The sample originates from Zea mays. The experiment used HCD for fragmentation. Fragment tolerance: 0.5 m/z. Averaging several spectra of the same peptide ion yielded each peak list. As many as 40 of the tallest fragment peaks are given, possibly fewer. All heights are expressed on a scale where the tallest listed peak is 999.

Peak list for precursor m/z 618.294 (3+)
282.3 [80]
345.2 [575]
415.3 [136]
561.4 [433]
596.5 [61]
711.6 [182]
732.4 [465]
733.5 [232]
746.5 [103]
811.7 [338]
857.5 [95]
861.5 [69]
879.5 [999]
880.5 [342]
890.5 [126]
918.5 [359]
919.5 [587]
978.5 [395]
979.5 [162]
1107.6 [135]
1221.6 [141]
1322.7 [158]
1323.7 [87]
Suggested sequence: C[Carbamidomethyl]AISVTNEVFGDPC[Carbamidomethyl]RK (prob. 99%)
Elemental formula: C77H125N23O26S2; Calculated monoisotopic mass: 1851.8608 Da; Backbone bonds with an ion: 9 of 15
Matched peaks:
b3: 345.2
b10(2+): 561.4
y12(2+): 711.6
y6: 732.4
y6 iso1: 733.5
b7 or y13-NH3(2+): 746.5
y14(2+): 811.7
b8-H2O: 857.5
y7-H2O: 861.5
y7: 879.5
y7 iso1: 880.5
y8: 978.5
y8 iso1: 979.5
y9: 1107.6
y10: 1221.6
y11: 1322.7
y11 iso1: 1323.7